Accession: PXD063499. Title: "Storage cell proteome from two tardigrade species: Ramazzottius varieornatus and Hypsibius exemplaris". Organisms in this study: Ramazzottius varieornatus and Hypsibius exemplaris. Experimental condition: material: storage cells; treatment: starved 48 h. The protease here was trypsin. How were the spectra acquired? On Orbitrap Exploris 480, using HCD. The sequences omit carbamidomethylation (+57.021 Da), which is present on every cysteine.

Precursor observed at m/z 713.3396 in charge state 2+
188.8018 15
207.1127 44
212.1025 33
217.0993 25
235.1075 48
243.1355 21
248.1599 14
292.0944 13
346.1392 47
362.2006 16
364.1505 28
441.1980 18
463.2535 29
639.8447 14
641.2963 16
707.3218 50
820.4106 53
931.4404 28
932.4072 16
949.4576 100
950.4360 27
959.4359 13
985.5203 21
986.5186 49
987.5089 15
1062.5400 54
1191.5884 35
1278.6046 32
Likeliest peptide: FSELELDETNTK, probability 99%
Modified residues: none | Formula: C61H96N14O25 | Calculated monoisotopic mass: 1424.6671 Da | Cleavages seen: 9 of 11 | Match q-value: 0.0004 | Neutral mass: 1424.665 Da
Explained peaks: 207.1127 a2 | 217.0993 b2-H2O | 235.1075 b2 | 243.1355 internal EL | 248.1599 y2 | 346.1392 b3-H2O | 362.2006 y3 | 364.1505 b3 | 463.2535 y4 | 707.3218 y6 | 820.4106 y7 | 931.4404 y8-H2O | 932.4072 y8-NH3 | 949.4576 y8 | 1062.5400 y9 | 1191.5884 y10 | 1278.6046 y11